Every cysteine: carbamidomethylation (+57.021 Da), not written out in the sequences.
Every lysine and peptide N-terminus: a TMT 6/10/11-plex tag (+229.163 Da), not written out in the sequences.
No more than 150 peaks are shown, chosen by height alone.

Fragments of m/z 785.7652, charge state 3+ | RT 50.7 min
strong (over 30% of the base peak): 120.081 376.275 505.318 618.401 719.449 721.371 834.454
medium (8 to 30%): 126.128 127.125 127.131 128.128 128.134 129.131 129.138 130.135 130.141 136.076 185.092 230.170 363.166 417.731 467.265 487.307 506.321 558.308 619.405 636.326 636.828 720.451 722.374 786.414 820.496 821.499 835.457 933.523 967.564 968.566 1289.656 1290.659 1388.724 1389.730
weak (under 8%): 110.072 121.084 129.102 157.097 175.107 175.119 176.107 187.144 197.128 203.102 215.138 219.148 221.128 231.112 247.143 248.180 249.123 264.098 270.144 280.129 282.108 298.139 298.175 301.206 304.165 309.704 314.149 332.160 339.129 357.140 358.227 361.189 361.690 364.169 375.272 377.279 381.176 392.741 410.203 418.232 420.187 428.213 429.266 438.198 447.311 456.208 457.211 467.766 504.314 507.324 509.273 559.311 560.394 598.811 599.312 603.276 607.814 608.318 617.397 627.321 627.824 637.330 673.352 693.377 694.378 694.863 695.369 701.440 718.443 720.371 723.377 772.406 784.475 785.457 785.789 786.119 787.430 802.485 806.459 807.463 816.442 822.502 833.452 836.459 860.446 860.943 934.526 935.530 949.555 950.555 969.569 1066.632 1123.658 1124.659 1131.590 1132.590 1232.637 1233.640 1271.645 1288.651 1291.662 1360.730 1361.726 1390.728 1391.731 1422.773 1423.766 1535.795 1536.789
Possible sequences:
1. AGAEYIVE(-18.01)STGVFTTIEK 55%
2. AGAEYIVES(-18.01)TGVFTTIEK 30%
3. AGAEYIVEST(-18.01)GVFTTIEK 5%
Positional isomers that this scan does not fully resolve.
Protein match: Glyceraldehyde-3-phosphate dehydrogenase (D7RF64); Position in protein: 87-104
Peak labels, assuming the first: [(120.08, "imm. F"), (121.08, "imm. F isotope"), (126.13, "reporter ion"), (127.13, "reporter ion"), (127.13, "reporter ion"), (128.13, "reporter ion"), (128.13, "reporter ion"), (129.10, "internal-GV-CO"), (129.13, "reporter ion"), (129.14, "reporter ion"), (130.14, "reporter ion"), (130.14, "reporter ion"), (136.08, "imm. Y"), (157.10, "internal-GV"), (175.11, "internal-TT-CO"), (185.09, "internal-TT-H2O"), (187.14, "internal-TI-CO"), (197.13, "internal-TI-H2O"), (203.10, "internal-TT"), (215.14, "internal-TI"), (219.15, "internal-VF-CO"), (221.13, "internal-FT-CO"), (230.17, "intact tag"), (231.11, "internal-FT-H2O"), (247.14, "internal-VF"), (249.12, "internal-FT"), (280.13, "internal-VE(-18.01)S-H2O"), (298.14, "internal-VE(-18.01)S"), (301.21, "b1+"), (304.17, "internal-GVF"), (309.70, "y3++"), (357.14, "internal-E(-18.01)STG"), (358.23, "b2+"), (376.28, "y1+"), (377.28, "y1+ isotope"), (429.27, "b3+"), (487.31, "y2-H2O+"), (505.32, "y2+"), (506.32, "y2+ isotope"), (507.32, "y2+ 2nd isotope"), (558.31, "b4+"), (559.31, "b4+ isotope"), (618.40, "y3+"), (619.41, "y3+ isotope"), (693.38, "a5+"), (694.38, "a5+ isotope"), (701.44, "y4-H2O+"), (719.45, "y4+"), (720.45, "y4+ isotope"), (721.37, "b5+"), (722.37, "b5+ isotope"), (723.38, "b5+ 2nd isotope"), (802.49, "y5-H2O+"), (806.46, "a6+"), (807.46, "a6+ isotope"), (816.44, "b6-H2O+"), (820.50, "y5+"), (821.50, "y5+ isotope"), (822.50, "y5+ 2nd isotope"), (834.45, "b6+"), (835.46, "b6+ isotope"), (836.46, "b6+ 2nd isotope"), (933.52, "b7+"), (934.53, "b7+ isotope"), (935.53, "b7+ 2nd isotope"), (949.56, "y6-H2O+"), (950.56, "y6-H2O+ isotope"), (967.56, "y6+"), (968.57, "y6+ isotope"), (969.57, "y6+ 2nd isotope"), (1066.63, "y7+"), (1123.66, "y8+"), (1124.66, "y8+ isotope"), (1131.59, "b9+"), (1132.59, "b9+ isotope"), (1232.64, "b10+"), (1233.64, "b10+ isotope"), (1271.65, "b11-H2O+"), (1289.66, "b11+"), (1290.66, "b11+ isotope"), (1291.66, "b11+ 2nd isotope"), (1360.73, "a12+"), (1361.73, "a12+ isotope"), (1388.72, "b12+"), (1389.73, "b12+ isotope"), (1390.73, "b12+ 2nd isotope"), (1391.73, "b12+ 3rd isotope"), (1422.77, "y11+"), (1423.77, "y11+ isotope"), (1535.80, "b13+"), (1536.79, "b13+ isotope")]

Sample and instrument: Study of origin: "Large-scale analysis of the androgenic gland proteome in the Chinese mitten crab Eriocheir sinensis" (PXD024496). Source organism: Eriocheir sinensis. Proteolysis was carried out with trypsin. Acquisition: HCD on Q Exactive HF.